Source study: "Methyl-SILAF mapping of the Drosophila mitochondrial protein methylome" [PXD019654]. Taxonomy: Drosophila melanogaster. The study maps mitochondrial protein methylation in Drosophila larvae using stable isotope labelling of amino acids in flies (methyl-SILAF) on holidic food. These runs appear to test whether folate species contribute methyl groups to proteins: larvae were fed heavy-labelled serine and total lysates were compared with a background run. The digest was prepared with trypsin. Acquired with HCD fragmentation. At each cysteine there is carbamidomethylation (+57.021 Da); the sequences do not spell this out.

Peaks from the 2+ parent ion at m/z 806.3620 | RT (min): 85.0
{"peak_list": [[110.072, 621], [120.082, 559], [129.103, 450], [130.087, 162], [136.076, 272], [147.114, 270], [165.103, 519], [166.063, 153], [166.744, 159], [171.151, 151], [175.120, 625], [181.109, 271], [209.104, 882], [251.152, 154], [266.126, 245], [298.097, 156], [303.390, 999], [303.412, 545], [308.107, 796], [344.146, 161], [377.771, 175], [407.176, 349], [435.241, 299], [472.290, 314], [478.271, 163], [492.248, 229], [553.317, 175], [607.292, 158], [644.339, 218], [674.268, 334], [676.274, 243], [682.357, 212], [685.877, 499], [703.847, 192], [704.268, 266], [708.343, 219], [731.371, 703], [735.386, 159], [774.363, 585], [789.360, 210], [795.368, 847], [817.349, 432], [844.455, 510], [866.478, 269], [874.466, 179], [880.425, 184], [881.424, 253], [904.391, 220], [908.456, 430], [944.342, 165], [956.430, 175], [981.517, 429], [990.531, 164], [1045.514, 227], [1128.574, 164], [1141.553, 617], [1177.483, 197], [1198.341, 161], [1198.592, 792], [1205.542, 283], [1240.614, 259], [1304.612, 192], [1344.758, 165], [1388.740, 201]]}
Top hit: FCVCHLSTGDM[Oxidation]LR (confidence 0.99)
Mods: oxidation on M11; Calculated mass: 1610.7004 Da; Intensity explained: 49%; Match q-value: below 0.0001; Protein's organism: Drosophila melanogaster; Precursor neutral mass: 1610.709 Da; Order taken from the database: F1-C2, G9-D10, M11-L12
Annotation:
- 110.072: imm H
- 120.082: imm F
- 175.120: y1
- 308.107: b2
- 407.176: b3
- 435.241: y3
- 607.292: y5
- 644.339: y6-CH4SO
- 676.274: a5
- 704.268: b5
- 708.343: y6
- 731.371: y7-CH4SO
- 774.363: precursor-CH4SO++
- 789.360: a6
- 795.368: y7
- 817.349: b6
- 844.455: y8-CH4SO
- 904.391: b7
- 908.456: y8
- 981.517: y9-CH4SO
- 1045.514: y9
- 1141.553: y10-CH4SO
- 1177.483: b10
- 1205.542: y10
- 1240.614: y11-CH4SO
- 1304.612: y11